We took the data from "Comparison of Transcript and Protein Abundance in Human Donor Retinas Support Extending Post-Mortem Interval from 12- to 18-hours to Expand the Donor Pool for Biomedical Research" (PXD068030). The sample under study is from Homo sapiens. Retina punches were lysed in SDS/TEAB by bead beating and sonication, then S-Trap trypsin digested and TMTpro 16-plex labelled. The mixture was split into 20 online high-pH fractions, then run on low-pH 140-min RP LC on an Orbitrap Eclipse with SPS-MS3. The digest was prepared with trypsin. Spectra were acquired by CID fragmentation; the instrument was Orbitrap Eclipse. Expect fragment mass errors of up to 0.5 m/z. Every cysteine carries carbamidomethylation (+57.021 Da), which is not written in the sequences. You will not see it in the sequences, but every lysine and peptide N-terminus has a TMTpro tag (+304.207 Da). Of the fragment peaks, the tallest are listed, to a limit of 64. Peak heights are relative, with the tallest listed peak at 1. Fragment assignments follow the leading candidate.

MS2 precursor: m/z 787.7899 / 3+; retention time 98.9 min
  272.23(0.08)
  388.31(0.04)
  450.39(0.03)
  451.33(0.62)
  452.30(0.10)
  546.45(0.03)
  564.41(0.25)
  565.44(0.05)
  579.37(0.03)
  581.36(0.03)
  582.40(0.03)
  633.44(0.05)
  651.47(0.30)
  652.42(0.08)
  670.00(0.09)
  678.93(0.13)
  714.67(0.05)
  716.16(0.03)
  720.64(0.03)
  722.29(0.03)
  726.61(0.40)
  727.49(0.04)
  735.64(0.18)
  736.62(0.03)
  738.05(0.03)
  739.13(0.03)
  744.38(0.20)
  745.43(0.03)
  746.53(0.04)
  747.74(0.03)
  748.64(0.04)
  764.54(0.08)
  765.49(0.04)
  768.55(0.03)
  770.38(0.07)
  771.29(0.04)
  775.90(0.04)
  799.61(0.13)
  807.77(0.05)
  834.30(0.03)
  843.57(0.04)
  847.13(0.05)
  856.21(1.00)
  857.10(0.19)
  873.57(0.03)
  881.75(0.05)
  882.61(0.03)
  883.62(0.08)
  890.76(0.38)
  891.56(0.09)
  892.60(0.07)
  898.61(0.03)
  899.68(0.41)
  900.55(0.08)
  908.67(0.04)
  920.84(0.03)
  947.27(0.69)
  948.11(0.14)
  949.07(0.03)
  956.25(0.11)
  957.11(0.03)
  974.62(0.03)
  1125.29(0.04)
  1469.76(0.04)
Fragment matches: 451.33 is y_1; 564.41 is y_2; 651.47 is y_3; 764.54 is y_4; 581.36 is b_2; 898.61 is b_5; 678.93 is b_9(2+); 1469.76 is b_10; 735.64 is b_10(2+); 799.61 is b_11(2+); 856.21 is b_12(2+); 899.68 is b_13(2+); 956.25 is b_14(2+); 546.45 is y_2-18; 633.44 is y_3-18; 746.53 is y_4-18; 670.00 is b_9-18(2+); 726.61 is b_10-18(2+); 890.76 is b_13-18(2+) or y_13(2+); 947.27 is b_14-18(2+) or y_14(2+); 452.30 is y_1 M+1; 565.44 is y_2 M+1; 652.42 is y_3 M+1; 765.49 is y_4 M+1
Ranking:
1. YLGPYLEDTLQLSLK - 99%
Precursor mass error: -0.4 ppm
Explained intensity: 71%
Bond coverage: 8 of 14
Species: Homo sapiens
Measured neutral mass: 2360.348 Da